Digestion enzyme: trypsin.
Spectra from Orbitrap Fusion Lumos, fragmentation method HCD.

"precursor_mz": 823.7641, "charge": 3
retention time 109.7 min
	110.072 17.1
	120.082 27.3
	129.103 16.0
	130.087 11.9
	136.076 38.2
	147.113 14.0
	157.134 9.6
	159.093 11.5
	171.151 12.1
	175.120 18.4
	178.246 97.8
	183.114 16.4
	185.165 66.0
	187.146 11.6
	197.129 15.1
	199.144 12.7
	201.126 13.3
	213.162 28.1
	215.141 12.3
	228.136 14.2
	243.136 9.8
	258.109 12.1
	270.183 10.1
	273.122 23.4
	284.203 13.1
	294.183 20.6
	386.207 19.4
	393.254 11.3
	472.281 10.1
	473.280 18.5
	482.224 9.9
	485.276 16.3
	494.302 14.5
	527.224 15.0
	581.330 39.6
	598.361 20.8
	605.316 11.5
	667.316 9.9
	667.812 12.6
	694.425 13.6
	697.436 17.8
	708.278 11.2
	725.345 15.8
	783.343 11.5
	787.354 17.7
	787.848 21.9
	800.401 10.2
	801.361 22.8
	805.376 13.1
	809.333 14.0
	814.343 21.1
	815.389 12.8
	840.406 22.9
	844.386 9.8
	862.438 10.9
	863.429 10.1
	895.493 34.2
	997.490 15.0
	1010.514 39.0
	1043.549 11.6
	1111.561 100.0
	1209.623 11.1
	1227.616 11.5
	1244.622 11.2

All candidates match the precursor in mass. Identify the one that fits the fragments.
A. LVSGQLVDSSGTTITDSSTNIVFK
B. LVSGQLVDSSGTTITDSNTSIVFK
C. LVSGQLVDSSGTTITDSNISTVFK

Candidate C.

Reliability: firm, 99%
Assignments: y1 = 147.113 | y2 = 294.183 | y3 = 393.254 | y3++ = 197.129 | y4 = 494.302 | y5 = 581.330 | y6 = 694.425 | y8 = 895.493 | y9 = 1010.514 | y10 = 1111.561 | b2 = 213.162 | b5 = 485.276 | b6 = 598.361 | b7 = 697.436 | b11 = 1043.549 | y1-H2O = 129.103 | y1-NH3 = 130.087 | b13-H2O = 1227.616 | a2 = 185.165 | int(IS-H2O) = 183.114 | int(TI-CO) = 187.146 | int(IS) = 201.126 | int(TI) = 215.141 | int(NI) = 228.136 | int(SGQ) = 273.122 | int(SGQL) = 386.207 | immonium F = 120.082